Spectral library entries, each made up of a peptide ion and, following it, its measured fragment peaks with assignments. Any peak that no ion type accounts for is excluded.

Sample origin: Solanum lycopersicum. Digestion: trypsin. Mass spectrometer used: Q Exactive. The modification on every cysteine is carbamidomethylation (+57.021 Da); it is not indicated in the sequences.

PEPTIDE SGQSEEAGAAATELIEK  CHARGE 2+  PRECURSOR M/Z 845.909
```text
117.066 (I=38) a2
129.066 (I=47) internal-AG
129.102 (I=120) y1-H2O
130.086 (I=57) y1-NH3
145.061 (I=246) b2
147.113 (I=192) y1
186.088 (I=131) internal-GQ
189.087 (I=27) internal-SE-CO
198.087 (I=47) internal-QS-H2O
199.071 (I=113) internal-SE-H2O
216.099 (I=90) internal-QS
217.082 (I=128) internal-SE
241.081 (I=27) internal-EE-H2O
245.127 (I=28) a3
255.109 (I=42) b3-H2O
256.092 (I=26) b3-NH3
258.144 (I=134) y2-H2O
259.094 (I=26) internal-EE
273.120 (I=394) b3
276.156 (I=212) y2
328.114 (I=45) internal-SEE-H2O
342.143 (I=129) b4-H2O
343.125 (I=46) b4-NH3
344.184 (I=46) internal-TEL
346.125 (I=131) internal-SEE
360.152 (I=197) b4
389.239 (I=182) y3
417.161 (I=41) internal-SEEA
471.186 (I=140) b5-H2O
489.194 (I=37) b5
502.322 (I=226) y4
600.222 (I=62) b6-H2O
618.236 (I=39) b6
631.368 (I=93) y5
671.263 (I=109) b7-H2O
732.413 (I=268) y6
803.450 (I=334) y7
874.491 (I=397) y8
945.523 (I=217) y9
1002.547 (I=1000) y10
1073.583 (I=731) y11
1184.608 (I=57) y12-H2O
1202.628 (I=457) y12
1331.671 (I=238) y13
1400.697 (I=41) y14-H2O
1418.694 (I=395) y14
```
Posterior probability: 99%

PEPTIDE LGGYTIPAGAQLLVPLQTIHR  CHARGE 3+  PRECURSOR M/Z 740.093
```text
110.071 (I=14) imm(H)
136.076 (I=137) imm(Y)
143.118 (I=22) a2
169.098 (I=15) internal-PA
171.113 (I=17) b2
175.119 (I=68) y1
226.119 (I=30) internal-PAG
227.174 (I=20) internal-LL
228.135 (I=55) b3
242.149 (I=16) internal-QL
278.114 (I=20) internal-GGY
297.156 (I=81) internal-PAGA
425.213 (I=140) internal-PAGAQ
432.754 (I=103) y7^2+
464.251 (I=20) a5
474.238 (I=112) b5-H2O
492.245 (I=58) b5
526.311 (I=33) y4
538.298 (I=188) internal-PAGAQL
577.335 (I=17) a6
587.322 (I=73) b6-H2O
605.331 (I=51) b6
654.373 (I=94) y5
807.478 (I=150) y15^2+
847.480 (I=54) y7-NH3
864.505 (I=1000) y7
963.575 (I=292) y8
1029.533 (I=28) b11
1076.654 (I=195) y9
1142.622 (I=30) b12
1189.736 (I=106) y10
1317.798 (I=27) y11
```
Posterior probability: 99%

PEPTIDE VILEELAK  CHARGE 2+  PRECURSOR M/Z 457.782
```text
129.102 (I=331) y1-H2O
130.086 (I=122) y1-NH3
147.113 (I=280) y1
157.133 (I=46) internal-LA-CO
185.129 (I=39) internal-LA
185.165 (I=1000) a2
200.139 (I=39) y2-H2O
201.123 (I=48) y2-NH3
213.160 (I=208) b2
215.139 (I=136) internal-LE-CO
218.150 (I=152) y2
243.135 (I=224) internal-LE
259.092 (I=42) internal-EE
314.171 (I=35) internal-ELA
331.234 (I=203) y3
354.169 (I=49) internal-LEE-H2O
372.177 (I=312) internal-LEE
443.213 (I=48) internal-EELA
460.277 (I=180) y4
485.260 (I=102) internal-ILEE
589.320 (I=135) y5
702.404 (I=794) y6
815.487 (I=125) y7
```
Posterior probability: 99%

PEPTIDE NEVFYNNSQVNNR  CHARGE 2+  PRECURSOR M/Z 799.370
```text
136.075 (I=175) imm(Y)
175.118 (I=188) y1
216.098 (I=172) a2
244.093 (I=958) b2
343.162 (I=601) b3
502.277 (I=171) y4
717.362 (I=189) y6
831.405 (I=183) y7
945.448 (I=533) y8
1091.494 (I=194) y9-NH3
1108.505 (I=772) y9
1255.592 (I=1000) y10
```
Posterior probability: 99%

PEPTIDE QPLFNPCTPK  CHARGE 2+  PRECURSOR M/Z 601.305
```text
120.081 (I=1000) imm(F)
129.102 (I=745) y1-H2O
130.086 (I=88) y1-NH3
147.113 (I=500) y1
208.109 (I=296) b2-H2O
209.092 (I=155) b2-NH3
226.156 (I=162) y2-H2O
244.165 (I=911) y2
345.214 (I=170) y3
359.138 (I=173) internal-PCT
375.201 (I=86) internal-LFN
582.303 (I=324) b5-H2O
592.301 (I=469) precursor-H2O^2+
716.338 (I=174) y6
839.385 (I=100) b7-H2O
863.411 (I=286) y7
976.502 (I=108) y8
```
Posterior probability: 99%